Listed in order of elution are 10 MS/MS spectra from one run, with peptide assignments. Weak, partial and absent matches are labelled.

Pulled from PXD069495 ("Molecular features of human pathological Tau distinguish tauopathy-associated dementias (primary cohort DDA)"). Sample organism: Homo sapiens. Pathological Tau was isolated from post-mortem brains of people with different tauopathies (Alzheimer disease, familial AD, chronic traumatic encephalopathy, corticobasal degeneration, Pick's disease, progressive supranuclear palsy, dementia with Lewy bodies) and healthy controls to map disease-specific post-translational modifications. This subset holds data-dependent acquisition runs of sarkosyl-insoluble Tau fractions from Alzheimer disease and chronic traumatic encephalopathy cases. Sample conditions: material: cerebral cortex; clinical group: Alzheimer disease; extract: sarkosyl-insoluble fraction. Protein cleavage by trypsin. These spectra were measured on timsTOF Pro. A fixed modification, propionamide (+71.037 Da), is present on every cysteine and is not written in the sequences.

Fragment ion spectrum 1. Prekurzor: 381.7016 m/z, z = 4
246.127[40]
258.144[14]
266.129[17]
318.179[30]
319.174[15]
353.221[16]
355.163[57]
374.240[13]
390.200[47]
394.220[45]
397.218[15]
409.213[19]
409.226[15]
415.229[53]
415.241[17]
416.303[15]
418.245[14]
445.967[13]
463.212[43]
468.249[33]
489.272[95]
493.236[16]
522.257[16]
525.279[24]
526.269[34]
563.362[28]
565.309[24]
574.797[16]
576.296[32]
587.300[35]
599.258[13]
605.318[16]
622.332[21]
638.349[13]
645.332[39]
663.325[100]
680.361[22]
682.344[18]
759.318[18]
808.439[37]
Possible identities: unidentified

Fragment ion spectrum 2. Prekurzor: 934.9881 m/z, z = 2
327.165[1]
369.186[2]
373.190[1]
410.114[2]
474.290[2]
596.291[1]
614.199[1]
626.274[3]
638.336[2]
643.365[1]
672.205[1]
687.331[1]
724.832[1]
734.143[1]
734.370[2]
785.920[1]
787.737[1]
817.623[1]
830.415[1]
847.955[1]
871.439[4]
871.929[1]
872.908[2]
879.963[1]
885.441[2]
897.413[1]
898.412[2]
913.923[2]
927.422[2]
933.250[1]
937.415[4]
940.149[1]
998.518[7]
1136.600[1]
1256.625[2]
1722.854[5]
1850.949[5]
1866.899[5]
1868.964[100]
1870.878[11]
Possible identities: unidentified

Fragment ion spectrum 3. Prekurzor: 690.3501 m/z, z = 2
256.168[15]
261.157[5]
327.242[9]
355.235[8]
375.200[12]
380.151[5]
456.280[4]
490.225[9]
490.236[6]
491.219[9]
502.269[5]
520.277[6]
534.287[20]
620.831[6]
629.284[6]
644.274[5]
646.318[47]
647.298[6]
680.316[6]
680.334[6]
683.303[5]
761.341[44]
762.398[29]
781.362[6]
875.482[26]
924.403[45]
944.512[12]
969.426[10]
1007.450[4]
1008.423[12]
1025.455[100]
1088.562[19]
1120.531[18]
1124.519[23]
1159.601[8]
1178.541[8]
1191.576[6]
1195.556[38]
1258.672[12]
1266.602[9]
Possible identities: unidentified

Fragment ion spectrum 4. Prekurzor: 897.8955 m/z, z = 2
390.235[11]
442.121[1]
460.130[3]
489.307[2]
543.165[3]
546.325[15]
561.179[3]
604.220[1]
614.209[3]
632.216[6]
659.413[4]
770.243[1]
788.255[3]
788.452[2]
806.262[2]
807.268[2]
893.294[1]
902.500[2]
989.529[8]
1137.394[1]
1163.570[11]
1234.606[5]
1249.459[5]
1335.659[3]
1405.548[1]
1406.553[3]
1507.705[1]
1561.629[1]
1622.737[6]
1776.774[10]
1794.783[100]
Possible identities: unassigned

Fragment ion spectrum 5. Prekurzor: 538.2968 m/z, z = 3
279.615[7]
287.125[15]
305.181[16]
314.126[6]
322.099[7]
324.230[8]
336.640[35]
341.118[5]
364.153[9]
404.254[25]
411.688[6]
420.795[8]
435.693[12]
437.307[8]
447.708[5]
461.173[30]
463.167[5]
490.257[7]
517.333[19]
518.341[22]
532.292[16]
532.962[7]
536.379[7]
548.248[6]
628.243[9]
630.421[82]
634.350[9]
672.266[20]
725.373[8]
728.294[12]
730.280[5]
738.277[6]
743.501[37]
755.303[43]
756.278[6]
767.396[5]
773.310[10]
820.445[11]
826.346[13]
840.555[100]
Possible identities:
  MLTTPNHTSLSILGK - tentative
Peak labels: 517.333 = y5, 532.292 = p-H2O+++, 630.421 = y6, 634.350 = y12++, 725.373 = b14-NH3++

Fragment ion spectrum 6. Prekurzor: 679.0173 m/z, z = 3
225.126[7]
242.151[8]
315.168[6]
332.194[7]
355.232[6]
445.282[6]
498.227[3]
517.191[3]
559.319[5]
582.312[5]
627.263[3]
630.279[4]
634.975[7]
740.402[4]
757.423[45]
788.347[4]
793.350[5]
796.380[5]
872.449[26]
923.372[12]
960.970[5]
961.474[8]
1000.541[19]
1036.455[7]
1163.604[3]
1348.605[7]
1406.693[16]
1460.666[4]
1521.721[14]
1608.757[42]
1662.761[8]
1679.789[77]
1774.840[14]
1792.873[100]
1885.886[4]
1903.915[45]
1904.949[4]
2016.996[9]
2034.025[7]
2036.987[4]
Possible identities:
  LQIASDENYKDPTNLQGK isolated at M+1 - fairly confident
Intensity explained: 83%
Peak labels: 225.126 = b2-NH3, 242.151 = b2, 315.168 = y3-NH3, 332.194 = y3, 355.232 = b3, 445.282 = y4, 559.319 = y5, 582.312 = y10++, 740.402 = y7-NH3, 757.423 = y7, 872.449 = y8, 960.970 = y17++, 961.474 = y17++ 13C, 1000.541 = y9, 1163.604 = y10, 1406.693 = y12, 1521.721 = y13, 1608.757 = y14, 1662.761 = y15-NH3, 1679.789 = y15, 1792.873 = y16, 1903.915 = y17-NH3, 2034.025 = p

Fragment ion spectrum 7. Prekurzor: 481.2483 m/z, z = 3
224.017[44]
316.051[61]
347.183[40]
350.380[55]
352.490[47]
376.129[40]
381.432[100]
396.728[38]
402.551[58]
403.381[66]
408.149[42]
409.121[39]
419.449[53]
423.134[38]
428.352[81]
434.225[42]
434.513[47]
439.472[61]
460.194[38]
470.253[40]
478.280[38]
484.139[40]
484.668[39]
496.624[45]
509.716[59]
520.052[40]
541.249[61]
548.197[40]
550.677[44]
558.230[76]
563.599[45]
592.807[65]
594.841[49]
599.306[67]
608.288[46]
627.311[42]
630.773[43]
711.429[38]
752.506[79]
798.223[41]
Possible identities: not identified

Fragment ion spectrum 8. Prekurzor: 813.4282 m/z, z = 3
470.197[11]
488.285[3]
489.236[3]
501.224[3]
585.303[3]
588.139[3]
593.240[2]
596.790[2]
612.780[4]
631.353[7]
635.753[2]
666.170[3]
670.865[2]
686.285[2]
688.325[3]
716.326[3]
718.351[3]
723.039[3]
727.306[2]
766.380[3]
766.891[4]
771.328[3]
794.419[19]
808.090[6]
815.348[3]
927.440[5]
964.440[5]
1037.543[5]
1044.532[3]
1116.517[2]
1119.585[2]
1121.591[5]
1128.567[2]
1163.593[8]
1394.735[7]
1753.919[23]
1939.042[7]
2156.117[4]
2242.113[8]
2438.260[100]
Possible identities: no confident match

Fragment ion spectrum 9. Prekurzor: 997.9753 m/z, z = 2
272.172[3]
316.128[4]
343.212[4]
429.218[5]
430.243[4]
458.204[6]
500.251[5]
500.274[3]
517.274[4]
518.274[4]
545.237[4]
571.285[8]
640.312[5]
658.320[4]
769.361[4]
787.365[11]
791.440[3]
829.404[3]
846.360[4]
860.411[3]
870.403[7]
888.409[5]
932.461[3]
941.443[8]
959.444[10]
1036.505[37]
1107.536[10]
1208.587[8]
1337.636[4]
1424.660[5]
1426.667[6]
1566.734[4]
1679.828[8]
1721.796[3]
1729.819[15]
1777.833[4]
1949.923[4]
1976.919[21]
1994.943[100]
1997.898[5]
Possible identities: not identified

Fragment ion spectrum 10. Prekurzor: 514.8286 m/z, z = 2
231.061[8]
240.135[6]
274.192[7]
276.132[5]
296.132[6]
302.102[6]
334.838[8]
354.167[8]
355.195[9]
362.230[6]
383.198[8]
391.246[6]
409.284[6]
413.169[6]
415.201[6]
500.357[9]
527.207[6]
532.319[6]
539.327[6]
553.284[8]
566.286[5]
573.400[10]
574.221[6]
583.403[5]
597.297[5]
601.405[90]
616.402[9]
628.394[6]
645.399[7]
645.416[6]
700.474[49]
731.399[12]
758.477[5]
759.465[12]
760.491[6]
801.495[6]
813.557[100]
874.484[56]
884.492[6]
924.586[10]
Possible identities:
  SQLVTLLVR - fairly confident
Intensity explained: 48%
Peak labels: 274.192 = y2, 500.357 = y4, 601.405 = y5, 700.474 = y6, 813.557 = y7, 924.586 = y8-NH3